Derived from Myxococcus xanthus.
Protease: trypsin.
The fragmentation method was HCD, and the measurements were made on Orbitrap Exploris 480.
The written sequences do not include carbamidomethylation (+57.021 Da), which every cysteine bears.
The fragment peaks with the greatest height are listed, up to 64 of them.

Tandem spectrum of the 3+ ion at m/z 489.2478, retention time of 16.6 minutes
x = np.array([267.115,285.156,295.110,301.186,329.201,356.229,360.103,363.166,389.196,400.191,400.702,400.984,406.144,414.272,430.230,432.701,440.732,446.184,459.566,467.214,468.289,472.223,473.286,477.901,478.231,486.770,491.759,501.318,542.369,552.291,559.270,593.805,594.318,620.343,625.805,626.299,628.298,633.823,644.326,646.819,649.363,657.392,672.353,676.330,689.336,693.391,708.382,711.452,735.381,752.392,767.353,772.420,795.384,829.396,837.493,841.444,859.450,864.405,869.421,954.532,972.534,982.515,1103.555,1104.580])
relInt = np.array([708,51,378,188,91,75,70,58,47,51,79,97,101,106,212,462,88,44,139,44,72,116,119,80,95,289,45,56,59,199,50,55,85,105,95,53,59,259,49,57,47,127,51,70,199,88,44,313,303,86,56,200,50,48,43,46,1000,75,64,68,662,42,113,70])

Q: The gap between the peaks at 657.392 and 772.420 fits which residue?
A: For a gap of 115.028, the match is aspartate (D), with residue mass 115.027.

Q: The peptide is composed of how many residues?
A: 13 residues in total.

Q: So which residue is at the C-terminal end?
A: K (lysine).

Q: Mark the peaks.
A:
301.186 y3
414.272 y4
542.369 y5
657.392 y6
329.201 y6++
772.420 y7
859.450 y8
430.230 y8++
972.534 y9
486.770 y9++
552.291 y10++
633.823 y11++
363.166 b3
841.444 y8-H2O
954.532 y9-H2O
689.336 y12-NH3++
267.115 YM-CO internal
295.110 YM internal

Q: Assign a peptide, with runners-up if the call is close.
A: AQYMISDDKIGPK
Estimated confidence: secure

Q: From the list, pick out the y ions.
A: y3, y4, y5, y6, y7, y8, y9, y10 and y11.